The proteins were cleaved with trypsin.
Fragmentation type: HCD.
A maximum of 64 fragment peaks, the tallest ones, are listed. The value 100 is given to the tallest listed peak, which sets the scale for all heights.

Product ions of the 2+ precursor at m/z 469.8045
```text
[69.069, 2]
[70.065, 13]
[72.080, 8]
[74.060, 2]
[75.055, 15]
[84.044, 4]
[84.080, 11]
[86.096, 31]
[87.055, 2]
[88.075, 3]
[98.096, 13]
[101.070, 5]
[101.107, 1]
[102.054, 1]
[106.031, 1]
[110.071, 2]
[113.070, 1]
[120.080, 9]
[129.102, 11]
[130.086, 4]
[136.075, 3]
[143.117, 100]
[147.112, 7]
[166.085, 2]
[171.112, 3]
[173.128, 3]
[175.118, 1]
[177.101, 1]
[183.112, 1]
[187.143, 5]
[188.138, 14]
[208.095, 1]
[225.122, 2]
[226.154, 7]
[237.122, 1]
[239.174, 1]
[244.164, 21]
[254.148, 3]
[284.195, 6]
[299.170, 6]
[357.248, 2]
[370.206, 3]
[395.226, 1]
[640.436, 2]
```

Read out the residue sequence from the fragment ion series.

Neutral precursor mass: 937.594 Da, from m/z 469.8045 at charge 2+.

y series, reading in from the C-terminus, initial value water plus a proton (19.018):
y1 147.112: +128.094 = K
y2 244.164: +97.052 = P
y3 357.248: +113.084 = L/I
From the last y ion to the whole peptide (MH+): 581.35 = an unresolved gap

b series, reading in from the N-terminus, initial value a proton (1.007):
b1 171.112: +170.105 = L/I with the terminal +57.02
b2 284.195: +113.083 = L/I

The complement of y 357.248 lies 298.17 from b 284.195: an unresolved gap

Result: (cam)-LL(298.17 Da)LPK, incomplete where a mass is shown. L = Leu or Ile.

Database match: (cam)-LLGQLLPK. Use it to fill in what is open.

Gap 298.17 -> GQL (298.164)
Peptide mass: 937.596 Da (calculated).

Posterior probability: 90%
Interpreted peaks: 147.112 (y1), 244.164 (y2), 357.248 (y3), 171.112 (b1), 284.195 (b2), 129.102 (y1-H2O), 130.086 (y1-NH3), 226.154 (y2-H2O), 143.117 (a1), 299.170 (internal LGQ), 70.065 (Imm-P), 84.044 (Imm-Q-NH3), 84.080 (Imm-K-NH3), 86.096 (Imm-L/I), 101.070 (Imm-Q), 101.107 (Imm-K)